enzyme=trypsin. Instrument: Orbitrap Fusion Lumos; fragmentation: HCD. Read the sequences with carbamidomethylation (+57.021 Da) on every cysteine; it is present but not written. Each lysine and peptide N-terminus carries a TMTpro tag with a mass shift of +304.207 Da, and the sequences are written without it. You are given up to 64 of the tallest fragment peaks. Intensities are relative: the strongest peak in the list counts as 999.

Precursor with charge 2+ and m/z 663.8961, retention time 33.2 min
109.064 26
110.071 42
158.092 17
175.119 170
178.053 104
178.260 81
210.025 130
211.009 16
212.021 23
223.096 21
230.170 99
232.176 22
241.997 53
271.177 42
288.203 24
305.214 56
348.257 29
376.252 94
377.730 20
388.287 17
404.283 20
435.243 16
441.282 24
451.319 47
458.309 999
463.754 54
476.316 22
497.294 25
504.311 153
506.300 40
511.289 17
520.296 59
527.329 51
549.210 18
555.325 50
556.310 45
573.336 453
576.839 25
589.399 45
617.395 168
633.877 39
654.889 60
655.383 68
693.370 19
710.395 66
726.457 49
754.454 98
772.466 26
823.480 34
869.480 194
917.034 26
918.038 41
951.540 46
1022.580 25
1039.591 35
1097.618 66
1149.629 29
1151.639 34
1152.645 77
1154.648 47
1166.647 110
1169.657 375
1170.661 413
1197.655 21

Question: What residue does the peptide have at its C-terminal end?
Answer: R, that is, arginine.

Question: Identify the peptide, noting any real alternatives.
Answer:
- AQIHN[Deamidated]GILR (near certain)

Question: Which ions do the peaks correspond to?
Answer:
- 175.119: y1
- 288.203: y2
- 458.309: y4
- 573.336: y5
- 710.395: y6
- 823.480: y7
- 951.540: y8
- 376.252: b1
- 504.311: b2
- 617.395: b3
- 754.454: b4
- 377.730: b4^2
- 869.480: b5
- 435.243: b5^2
- 463.754: b6^2
- 1039.591: b7
- 520.296: b7^2
- 576.839: b8^2
- 158.092: y1-NH3
- 271.177: y2-NH3
- 441.282: y4-NH3
- 556.310: y5-NH3
- 693.370: y6-NH3
- 511.289: b7-H2O^2
- 348.257: a1
- 476.316: a2
- 589.399: a3
- 726.457: a4
- 654.889: precursor-H2O^2
- 655.383: precursor-NH3^2
- 110.071: immonium H
- 305.214: whole tag

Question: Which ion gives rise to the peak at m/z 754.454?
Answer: That's b4 at m/z 754.454, in other words the first 4 residues (AQIH), charge 1+.

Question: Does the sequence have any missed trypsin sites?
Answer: No site was missed.

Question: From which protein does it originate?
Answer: Basement membrane-specific heparan sulfate proteoglycan core protein (Hspg2, Q05793), residues 1910 to 1918.

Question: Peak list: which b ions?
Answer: b1, b2, b3, b4, b5, b6, b7 and b8.